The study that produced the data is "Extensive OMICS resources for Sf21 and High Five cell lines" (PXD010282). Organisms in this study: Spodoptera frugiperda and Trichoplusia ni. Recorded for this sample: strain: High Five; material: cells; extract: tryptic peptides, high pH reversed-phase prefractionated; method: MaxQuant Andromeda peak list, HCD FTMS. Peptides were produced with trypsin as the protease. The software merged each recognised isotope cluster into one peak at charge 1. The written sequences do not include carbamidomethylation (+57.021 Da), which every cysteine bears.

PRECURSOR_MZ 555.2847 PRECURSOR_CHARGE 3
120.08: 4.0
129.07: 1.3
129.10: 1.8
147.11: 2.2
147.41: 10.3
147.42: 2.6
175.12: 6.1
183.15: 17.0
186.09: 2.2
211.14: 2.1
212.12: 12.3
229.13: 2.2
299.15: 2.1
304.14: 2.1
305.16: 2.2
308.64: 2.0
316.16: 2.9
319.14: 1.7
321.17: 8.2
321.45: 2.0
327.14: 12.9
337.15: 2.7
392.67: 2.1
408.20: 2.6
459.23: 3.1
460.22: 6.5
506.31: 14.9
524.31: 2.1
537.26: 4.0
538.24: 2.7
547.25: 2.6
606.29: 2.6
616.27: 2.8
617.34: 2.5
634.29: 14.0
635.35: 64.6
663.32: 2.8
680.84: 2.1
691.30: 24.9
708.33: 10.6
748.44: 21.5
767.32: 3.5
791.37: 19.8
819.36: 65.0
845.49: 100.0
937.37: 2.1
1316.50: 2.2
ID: SRTDSSGQPIEALFR
Conf.: near certain
Elemental formula: C70H114N22O25 | Monoisotopic mass: 1662.8325 Da | Mass error: -0.2 ppm | Backbone bonds with an ion: 9 of 14 | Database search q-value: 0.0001 | Source protein: Melanotransferrin (LOC113495295, A0A7E5VN77) | Neutral mass: 1662.832 Da
Matched peaks: 120.08 immonium F | 175.12 y1+ | 183.15 int. PI-CO | 186.09 int. GQ | 211.14 int. PI | 305.16 y2-NH3+ | 308.64 b6-H2O++ | 337.15 b7-H2O++ | 460.22 b4+ | 506.31 y4+ | 524.31 int. PIEAL | 547.25 b5+ | 606.29 b12-H2O++ | 616.27 b6-H2O+ | 617.34 y5-H2O+ | 634.29 b6+ | 635.35 y5+ | 663.32 b13-NH3++ | 691.30 b7+ | 748.44 y6+ | 791.37 a8+ | 819.36 b8+ | 845.49 y7+